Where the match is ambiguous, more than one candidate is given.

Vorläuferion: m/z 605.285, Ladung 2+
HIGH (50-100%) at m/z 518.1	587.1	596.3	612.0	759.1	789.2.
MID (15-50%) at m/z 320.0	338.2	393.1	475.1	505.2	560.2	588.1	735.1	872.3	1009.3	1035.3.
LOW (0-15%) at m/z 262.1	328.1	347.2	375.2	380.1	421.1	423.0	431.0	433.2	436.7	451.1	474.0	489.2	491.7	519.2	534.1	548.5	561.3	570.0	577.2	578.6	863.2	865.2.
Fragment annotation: b(3)-18 = 320.0, b(3) = 338.2, y(3) = 347.2, y(6)^2 = 380.1, a(4) = 423.0, b(4)-18 = 433.2, y(7)^2 = 436.7, b(4) = 451.1, y(4) = 475.1, y(8)^2 or b(9)^2 = 518.1, precursor-18^2 = 596.3, y(5) = 612.0, b(6) = 735.1, y(6) = 759.1, b(7) = 863.2, y(7) = 872.3, y(8) or b(9) = 1035.3
Candidates:
- SSYIFHQGDR	99%
Modified residues: none | Calculated mass: 1208.5574 Da | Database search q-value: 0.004 | Precursor neutral mass: 1208.555 Da | Termini: one end was not made by the enzyme | Order not shown by the fragments: S1-Y3, G8-R10

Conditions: Proteolysis: trypsin. Mass spectrometer: Orbitrap Fusion Lumos. Fragmentation method: CID. Low-resolution MS/MS; allow 0.5 m/z on fragment masses.